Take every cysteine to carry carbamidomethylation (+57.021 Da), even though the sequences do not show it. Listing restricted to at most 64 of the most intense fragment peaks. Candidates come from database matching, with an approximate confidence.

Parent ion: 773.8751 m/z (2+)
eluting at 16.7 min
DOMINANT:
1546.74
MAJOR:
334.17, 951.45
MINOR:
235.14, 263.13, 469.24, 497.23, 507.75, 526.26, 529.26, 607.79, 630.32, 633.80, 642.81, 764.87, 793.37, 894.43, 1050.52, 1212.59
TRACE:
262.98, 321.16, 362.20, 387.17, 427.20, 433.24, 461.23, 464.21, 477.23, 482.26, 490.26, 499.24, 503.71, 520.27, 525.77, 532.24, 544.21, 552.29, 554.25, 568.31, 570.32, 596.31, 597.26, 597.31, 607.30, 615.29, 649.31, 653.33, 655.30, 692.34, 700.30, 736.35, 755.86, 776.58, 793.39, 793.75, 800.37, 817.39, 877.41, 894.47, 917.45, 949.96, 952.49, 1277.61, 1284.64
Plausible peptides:
- YVAYVGTYTHGTSK: confident
Modified residues: none
Formula: C71H103N17O22
Theoretical neutral mass: 1545.7464 Da
Intensity explained: 47%
Bond coverage: 10 of 13
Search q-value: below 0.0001
Measured neutral mass: 1545.736 Da
Order not fixed by the main ion series: H10-G11, T12-K14
Ion assignments: a2+ (235.14) | b3+ (334.17) | b4+ (497.23) | y10++ (525.77) | y5+ (529.26) | a5+ (568.31) | b5+ (596.31) | y11++ (607.30) | y6+ (630.32) | y12-H2O++ (633.80) | y12++ (642.81) | b6+ (653.33) | y13++ (692.34) | b7-H2O+ (736.35) | parent-H2O++ (764.87) | y7+ (793.39) | y8-NH3+ (877.41) | y8+ (894.43) | b8+ (917.45) | y9+ (951.45) | y10+ (1050.52) | b11+ (1212.59) | y12+ (1284.64)

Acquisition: Proteins were cut into peptides with trypsin.